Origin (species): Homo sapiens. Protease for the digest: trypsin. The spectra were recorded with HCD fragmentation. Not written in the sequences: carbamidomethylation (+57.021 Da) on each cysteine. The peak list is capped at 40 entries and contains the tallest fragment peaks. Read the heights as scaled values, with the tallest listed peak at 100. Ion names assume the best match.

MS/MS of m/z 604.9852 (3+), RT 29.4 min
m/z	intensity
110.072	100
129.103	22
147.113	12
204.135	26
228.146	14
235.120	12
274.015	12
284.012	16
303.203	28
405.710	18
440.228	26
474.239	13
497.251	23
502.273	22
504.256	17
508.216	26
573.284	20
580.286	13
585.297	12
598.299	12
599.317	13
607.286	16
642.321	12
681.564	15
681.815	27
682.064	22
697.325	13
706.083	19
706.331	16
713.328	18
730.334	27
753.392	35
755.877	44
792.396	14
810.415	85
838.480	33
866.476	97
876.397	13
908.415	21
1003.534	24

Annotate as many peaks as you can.
immonium H: 110.072
y1-18: 129.103
y1: 147.113
y2: 204.135
b2: 228.146
int. HP: 235.120
y3: 303.203
y8^2: 405.710
y9^2: 474.239
b9^2: 502.273
int. PASHD: 508.216
b5: 585.297
int. PASHDV: 607.286
y6: 642.321
b7: 753.392
b14^2: 755.877
y8-18: 792.396
y8: 810.415
a8: 838.480
b8: 866.476
b9: 1003.534

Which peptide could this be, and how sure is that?
AREEVPALHPASHDVGK, near certain

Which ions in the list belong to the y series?
y1, y2, y3, y6, y8 and y9.